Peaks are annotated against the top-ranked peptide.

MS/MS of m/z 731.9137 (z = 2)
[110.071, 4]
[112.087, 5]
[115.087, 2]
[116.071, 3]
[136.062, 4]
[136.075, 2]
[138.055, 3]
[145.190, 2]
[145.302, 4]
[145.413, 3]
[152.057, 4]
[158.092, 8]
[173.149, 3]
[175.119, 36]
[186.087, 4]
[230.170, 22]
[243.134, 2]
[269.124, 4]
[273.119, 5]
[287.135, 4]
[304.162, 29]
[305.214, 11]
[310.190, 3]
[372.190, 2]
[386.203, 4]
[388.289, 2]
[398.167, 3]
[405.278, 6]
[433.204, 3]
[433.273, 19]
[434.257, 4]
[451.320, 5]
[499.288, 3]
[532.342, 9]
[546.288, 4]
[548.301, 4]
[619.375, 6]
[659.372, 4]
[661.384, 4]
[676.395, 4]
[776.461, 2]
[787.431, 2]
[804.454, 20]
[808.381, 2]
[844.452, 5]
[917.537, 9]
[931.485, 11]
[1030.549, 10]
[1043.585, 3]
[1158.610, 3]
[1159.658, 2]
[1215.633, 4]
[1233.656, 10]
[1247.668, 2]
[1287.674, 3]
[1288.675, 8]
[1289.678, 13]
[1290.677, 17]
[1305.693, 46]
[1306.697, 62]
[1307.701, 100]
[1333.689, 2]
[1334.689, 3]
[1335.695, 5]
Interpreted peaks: 112.087 imm R-NH3 | 158.092 y1-NH3 | 175.119 y1 | 273.119 internal SGQ | 287.135 y2-NH3 | 304.162 y2 | 305.214 intact tag | 372.190 internal VSGQ | 386.203 internal SGQL | 405.278 a1 | 433.204 y3 | 433.273 b1 | 532.342 b2 | 546.288 y4 | 619.375 b3 | 659.372 y5 | 676.395 b4 | 776.461 a5 | 787.431 y6 | 804.454 b5 | 844.452 y7 | 917.537 b6 | 931.485 y8 | 1030.549 y9 | 1159.658 b8
Peptide: (tmtpro)-QVSGQLLEER (0.99)
Mods: a TMTpro tag on the N-terminus
Precursor mass error: +1.1 ppm
Explained intensity: 37%
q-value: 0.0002
Source protein: Mitotic spindle assembly checkpoint protein MAD1 (MAD1L1, Q9Y6D9)
Residues: 375-384

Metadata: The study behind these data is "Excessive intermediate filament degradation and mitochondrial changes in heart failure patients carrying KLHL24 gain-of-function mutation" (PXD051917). Organism of origin: Homo sapiens. Digestion enzyme: trypsin. Measured on Orbitrap Exploris 480 (HCD).